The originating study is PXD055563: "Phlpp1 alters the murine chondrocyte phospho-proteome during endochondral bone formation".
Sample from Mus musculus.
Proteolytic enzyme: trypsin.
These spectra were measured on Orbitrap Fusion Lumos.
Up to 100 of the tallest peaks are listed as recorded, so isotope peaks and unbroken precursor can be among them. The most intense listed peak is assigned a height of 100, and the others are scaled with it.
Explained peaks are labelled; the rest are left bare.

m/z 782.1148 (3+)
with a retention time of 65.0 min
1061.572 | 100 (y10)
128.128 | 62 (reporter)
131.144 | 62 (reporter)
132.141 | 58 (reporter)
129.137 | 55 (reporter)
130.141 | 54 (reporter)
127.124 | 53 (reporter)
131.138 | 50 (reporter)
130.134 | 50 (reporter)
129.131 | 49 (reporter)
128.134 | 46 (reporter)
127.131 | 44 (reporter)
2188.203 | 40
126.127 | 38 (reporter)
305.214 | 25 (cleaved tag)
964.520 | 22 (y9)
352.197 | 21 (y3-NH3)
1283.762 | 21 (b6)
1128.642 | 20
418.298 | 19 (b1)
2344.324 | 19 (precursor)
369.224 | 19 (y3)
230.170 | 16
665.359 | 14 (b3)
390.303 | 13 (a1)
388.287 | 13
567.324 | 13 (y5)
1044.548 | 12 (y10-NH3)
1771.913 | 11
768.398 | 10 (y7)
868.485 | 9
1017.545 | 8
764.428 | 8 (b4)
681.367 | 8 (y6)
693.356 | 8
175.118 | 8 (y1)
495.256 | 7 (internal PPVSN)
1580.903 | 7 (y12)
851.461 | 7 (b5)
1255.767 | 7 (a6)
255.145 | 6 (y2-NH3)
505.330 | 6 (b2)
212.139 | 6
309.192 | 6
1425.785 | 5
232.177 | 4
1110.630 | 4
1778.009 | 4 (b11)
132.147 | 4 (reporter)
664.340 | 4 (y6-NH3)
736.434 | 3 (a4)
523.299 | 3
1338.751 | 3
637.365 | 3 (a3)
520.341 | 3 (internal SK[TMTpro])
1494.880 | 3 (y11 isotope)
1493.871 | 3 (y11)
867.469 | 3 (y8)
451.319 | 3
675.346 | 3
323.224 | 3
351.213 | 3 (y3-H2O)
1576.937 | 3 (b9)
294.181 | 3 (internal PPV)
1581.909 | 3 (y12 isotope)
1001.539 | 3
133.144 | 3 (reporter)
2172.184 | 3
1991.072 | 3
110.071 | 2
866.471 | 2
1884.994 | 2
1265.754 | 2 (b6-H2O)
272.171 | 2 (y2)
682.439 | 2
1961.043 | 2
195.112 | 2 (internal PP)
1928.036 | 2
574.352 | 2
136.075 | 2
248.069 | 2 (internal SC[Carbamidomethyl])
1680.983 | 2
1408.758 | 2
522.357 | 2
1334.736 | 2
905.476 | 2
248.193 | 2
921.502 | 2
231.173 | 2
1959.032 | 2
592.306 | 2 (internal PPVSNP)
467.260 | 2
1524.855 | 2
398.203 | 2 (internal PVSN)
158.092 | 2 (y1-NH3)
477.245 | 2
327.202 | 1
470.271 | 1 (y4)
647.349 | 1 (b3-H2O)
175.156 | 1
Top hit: [TMTpro]-ISC[Carbamidomethyl]VSK[TMTpro]PPVSNPTPPR
Est. probability: 0.99
Other possibilities: none found
Theoretical neutral mass: 2343.3230 Da | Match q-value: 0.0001 | Taxon: Mus musculus | Observed mass: 2343.323 Da